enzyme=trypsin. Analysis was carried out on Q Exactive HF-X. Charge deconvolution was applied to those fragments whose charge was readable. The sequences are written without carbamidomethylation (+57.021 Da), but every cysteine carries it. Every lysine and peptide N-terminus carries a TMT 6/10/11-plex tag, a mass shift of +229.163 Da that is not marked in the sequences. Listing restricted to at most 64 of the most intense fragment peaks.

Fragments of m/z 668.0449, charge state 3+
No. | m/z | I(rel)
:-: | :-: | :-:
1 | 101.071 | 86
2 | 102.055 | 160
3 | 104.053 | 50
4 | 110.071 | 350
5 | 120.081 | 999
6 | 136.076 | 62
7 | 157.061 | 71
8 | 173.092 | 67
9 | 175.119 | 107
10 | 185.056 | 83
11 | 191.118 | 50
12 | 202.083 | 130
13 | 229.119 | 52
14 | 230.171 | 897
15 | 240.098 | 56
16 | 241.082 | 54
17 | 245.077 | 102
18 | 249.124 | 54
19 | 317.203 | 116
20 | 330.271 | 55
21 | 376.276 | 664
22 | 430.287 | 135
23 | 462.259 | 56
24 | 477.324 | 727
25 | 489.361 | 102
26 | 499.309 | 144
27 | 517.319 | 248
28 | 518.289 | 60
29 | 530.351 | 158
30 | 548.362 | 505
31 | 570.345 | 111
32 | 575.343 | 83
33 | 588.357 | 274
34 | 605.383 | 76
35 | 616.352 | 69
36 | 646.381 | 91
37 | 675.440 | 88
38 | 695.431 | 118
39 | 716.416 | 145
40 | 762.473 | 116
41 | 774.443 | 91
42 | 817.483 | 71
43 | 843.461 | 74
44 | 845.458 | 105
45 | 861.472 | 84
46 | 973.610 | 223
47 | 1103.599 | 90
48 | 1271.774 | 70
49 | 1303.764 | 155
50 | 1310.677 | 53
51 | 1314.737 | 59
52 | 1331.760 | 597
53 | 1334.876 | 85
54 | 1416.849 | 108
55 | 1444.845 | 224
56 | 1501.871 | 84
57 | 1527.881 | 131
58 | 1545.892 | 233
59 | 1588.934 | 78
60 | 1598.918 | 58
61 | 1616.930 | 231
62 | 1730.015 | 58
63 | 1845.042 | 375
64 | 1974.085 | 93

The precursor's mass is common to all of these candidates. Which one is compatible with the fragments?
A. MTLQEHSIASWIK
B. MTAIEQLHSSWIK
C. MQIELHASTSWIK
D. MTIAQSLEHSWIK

The answer is D, MTIAQSLEHSWIK. Matches (b and y ions) = 7 for A, 6 for B, 4 for C and 10 for D.

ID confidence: confident
Labelled peaks:
101.071: immonium Q
102.055: immonium E
104.053: immonium M
110.071: immonium H
230.171: whole tag
376.276: y1
462.259: b2
489.361: y2
575.343: b3
646.381: b4
675.440: y3
762.473: y4
774.443: b5
843.461: b6-H2O
861.472: b6
1103.599: b8